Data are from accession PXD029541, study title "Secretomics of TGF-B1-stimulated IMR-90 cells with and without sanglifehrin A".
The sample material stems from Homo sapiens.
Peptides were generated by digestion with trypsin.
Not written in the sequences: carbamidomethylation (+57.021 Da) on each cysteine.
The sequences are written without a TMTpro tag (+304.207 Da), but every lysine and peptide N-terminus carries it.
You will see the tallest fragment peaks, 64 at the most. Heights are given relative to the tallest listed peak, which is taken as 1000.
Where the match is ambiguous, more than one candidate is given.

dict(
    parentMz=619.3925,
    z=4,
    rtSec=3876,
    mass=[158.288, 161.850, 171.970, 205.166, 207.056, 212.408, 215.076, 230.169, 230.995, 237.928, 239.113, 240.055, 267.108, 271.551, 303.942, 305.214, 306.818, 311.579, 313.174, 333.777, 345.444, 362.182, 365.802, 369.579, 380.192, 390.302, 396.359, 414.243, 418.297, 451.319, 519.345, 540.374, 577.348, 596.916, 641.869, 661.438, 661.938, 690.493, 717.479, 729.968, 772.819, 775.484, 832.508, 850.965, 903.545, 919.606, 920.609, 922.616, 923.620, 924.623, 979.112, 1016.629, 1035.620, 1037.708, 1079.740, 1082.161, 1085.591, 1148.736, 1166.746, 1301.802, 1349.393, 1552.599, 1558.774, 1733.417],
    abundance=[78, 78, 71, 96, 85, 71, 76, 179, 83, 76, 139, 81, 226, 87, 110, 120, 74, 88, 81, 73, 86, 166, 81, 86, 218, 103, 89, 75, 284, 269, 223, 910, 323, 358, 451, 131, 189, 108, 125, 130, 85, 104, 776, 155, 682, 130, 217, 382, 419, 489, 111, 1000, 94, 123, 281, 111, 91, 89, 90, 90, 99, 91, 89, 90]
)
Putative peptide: ITVVDALHEIPVKK
Chance of being right: 0.99
Theoretical neutral mass: 2473.5454 Da
Precursor error: -1.8 ppm
Bond coverage: 10 of 13
Protein's organism: Homo sapiens
Neutral mass: 2473.541 Da
Stretches of unproven order: P11-K13
Annotation: 239.113: int. HE-28 | 267.108: int. HE | 305.214: whole tag | 362.182: int. LHE-18 | 380.192: int. LHE | 390.302: a1 | 418.297: b1 | 451.319: y1 | 519.345: b2 | 540.374: y4^2+ | 577.348: b8^2+ | 596.916: y5^2+ | 641.869: b9^2+ | 661.438: y6^2+ | 661.938: y6^2+ iso1 | 717.479: b4 | 729.968: y7^2+ | 832.508: b5 | 903.545: b6 | 1016.629: b7 | 1079.740: y4